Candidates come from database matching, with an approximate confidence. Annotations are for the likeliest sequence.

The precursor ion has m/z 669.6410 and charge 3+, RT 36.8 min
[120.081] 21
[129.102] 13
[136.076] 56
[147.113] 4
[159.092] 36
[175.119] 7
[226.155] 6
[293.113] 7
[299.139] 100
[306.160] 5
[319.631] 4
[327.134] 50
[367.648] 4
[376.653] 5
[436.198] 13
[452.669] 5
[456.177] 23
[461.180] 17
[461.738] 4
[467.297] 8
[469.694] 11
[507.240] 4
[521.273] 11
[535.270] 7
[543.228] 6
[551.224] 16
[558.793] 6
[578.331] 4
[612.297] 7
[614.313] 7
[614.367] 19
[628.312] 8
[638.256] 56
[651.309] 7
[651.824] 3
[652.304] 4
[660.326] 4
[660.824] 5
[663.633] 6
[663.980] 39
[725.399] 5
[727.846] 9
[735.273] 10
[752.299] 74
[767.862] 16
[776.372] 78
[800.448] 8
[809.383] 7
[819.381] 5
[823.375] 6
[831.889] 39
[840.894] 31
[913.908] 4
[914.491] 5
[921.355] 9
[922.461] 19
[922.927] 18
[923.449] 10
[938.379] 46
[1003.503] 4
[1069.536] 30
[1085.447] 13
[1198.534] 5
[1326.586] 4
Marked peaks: y1 = 175.119, y3 = 436.198, y4 = 551.224, y5 = 638.256, y5^2+ = 319.631, y6 = 752.299, y6^2+ = 376.653, y7 = 938.379, y7^2+ = 469.694, y8 = 1085.447, y8^2+ = 543.228, y9 = 1198.534, y10 = 1326.586, y11^2+ = 727.846, y12^2+ = 776.372, y13^2+ = 840.894, b2 = 327.134, b3 = 456.177, b6 = 809.383, b7 = 922.461, b7^2+ = 461.738, b8 = 1069.536, b8^2+ = 535.270, b9^2+ = 628.312, y6-NH3 = 735.273, y6-H2O^2+ = 367.648, y7-NH3 = 921.355, y7-NH3^2+ = 461.180, y12-NH3^2+ = 767.862, y13-H2O^2+ = 831.889, y14-NH3^2+ = 913.908, a2 = 299.139, prec-H2O^3+ = 663.633, int(PK) = 226.155, int(YE) = 293.113, int(PKQL) = 467.297, int(PKQLF) = 614.367, int(PKQLFW) = 800.448, imm(F) = 120.081, imm(Y) = 136.076, imm(W) = 159.092
Call: YYEPKQLFWNSDC[+57.0215]TR
Confidence in the match: 0.99
Calculated monoisotopic mass: 2005.8992 Da
Bonds covered: 12 of 14
Precursor neutral mass: 2005.901 Da
Residues whose order the peaks leave open: C13-T14

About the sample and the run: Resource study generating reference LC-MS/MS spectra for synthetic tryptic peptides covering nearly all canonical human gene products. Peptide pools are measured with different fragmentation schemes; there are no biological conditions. Experimental condition: run type: standard. Note that fragmentation was by HCD. These are synthetic peptides, not a digest.